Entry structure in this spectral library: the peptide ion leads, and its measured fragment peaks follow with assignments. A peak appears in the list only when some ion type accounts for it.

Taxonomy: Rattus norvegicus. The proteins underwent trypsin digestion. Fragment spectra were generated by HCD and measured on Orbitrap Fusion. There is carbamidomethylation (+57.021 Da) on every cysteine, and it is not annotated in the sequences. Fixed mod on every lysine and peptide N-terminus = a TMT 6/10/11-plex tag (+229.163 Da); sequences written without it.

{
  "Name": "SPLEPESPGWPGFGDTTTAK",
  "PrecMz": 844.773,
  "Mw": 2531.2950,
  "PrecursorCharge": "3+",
  "peak_list": [[656.381, 100, "b4"], [159.092, 68, "W immonium"], [230.170, 58, "whole tag"], [317.202, 42, "b1"], [376.276, 40, "y1"], [447.313, 31, "y2"], [548.361, 31, "y3"], [527.339, 30, "b3"], [155.081, 25, "int(PG)"], [628.387, 24, "a4"], [750.455, 23, "y5"], [1223.644, 23, "y10"], [882.475, 22, "b6"], [922.503, 20, "y7"], [649.408, 19, "y4"], [969.507, 18, "b7"], [120.081, 16, "F immonium"], [474.198, 14, "int(PGFGD)"], [1123.580, 14, "b9"], [499.344, 12, "a3"], [941.511, 11, "a7"], [314.134, 11, "int(PES)"], [341.161, 11, "int(PGW)"], [227.103, 11, "int(EP)"], [340.187, 10, "int(PLE)"], [854.481, 10, "a6"], [1126.592, 10, "y9"], [289.207, 9, "a1"], [359.171, 9, "int(PGFG)"], [951.495, 9, "b7-H2O"], [865.481, 8, "y6"], [199.108, 8, "int(EP-CO)"], [242.113, 8, "int(SPG)"], [302.150, 8, "int(PGF)"], [185.092, 7, "int(SP)"], [428.192, 6, "int(SPGW)"], [612.327, 6, "y10^2+"], [296.124, 5, "int(PES-H2O)"], [320.124, 5, "int(FGD)"]]
}
Conf.: 99%

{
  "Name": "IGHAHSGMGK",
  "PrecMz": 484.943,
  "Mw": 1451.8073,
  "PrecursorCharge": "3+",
  "peak_list": [[537.335, 100, "b3"], [230.170, 95, "whole tag"], [400.276, 74, "b2"], [708.391, 67, "y5"], [509.340, 63, "a3"], [608.372, 61, "b4"], [433.297, 51, "y2"], [621.359, 43, "y4"], [315.259, 32, "a1"], [343.254, 30, "b1"], [580.377, 30, "a4"], [269.171, 25, "b3^2+"], [209.103, 19, "int(HA)"], [181.108, 17, "int(HA-CO)"], [376.276, 16, "y1"], [564.338, 13, "y3"], [225.098, 12, "int(HS)"], [195.087, 11, "int(GH)"], [445.246, 10, "b7^2+"], [167.093, 9, "int(GH-CO)"], [407.730, 8, "b6-H2O^2+"], [690.379, 7, "y5-H2O"], [436.240, 6, "b7-H2O^2+"], [414.222, 6, "y6-H2O^2+"], [845.451, 6, "y6"], [373.219, 5, "b5^2+"], [416.735, 5, "b6^2+"], [282.119, 5, "int(HSG)"]]
}
Conf.: 99%

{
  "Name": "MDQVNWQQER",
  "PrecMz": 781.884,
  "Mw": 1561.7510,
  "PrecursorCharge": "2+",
  "peak_list": [[476.238, 100, "b2"], [230.170, 92, "whole tag"], [817.408, 81, "b5"], [604.297, 77, "b3"], [1087.526, 65, "y8"], [175.119, 52, "y1"], [159.092, 46, "W immonium"], [703.365, 34, "b4"], [361.211, 25, "b1"], [675.370, 23, "a4"], [333.216, 19, "a1"], [1202.555, 19, "y9"], [576.302, 19, "a3"], [860.401, 18, "y6"], [746.358, 17, "y5"], [158.092, 16, "y1-NH3"], [1003.486, 16, "b6"], [975.492, 14, "a6"], [273.135, 14, "int(NW-CO)"], [843.375, 13, "y6-NH3"], [1070.500, 13, "y8-NH3"], [789.413, 13, "a5"], [244.093, 12, "int(DQ)"], [560.279, 12, "y4"], [415.194, 12, "y3-NH3"], [959.469, 12, "y7"], [315.145, 10, "int(WQ)"], [432.220, 9, "y3"], [1131.545, 8, "b7"], [304.162, 7, "y2"], [301.130, 7, "int(NW)"], [1069.515, 7, "y8-H2O"], [429.189, 7, "int(NWQ)"], [543.253, 7, "y4-NH3"], [257.124, 6, "int(QQ)"], [287.135, 5, "y2-NH3"]]
}
Conf.: 99%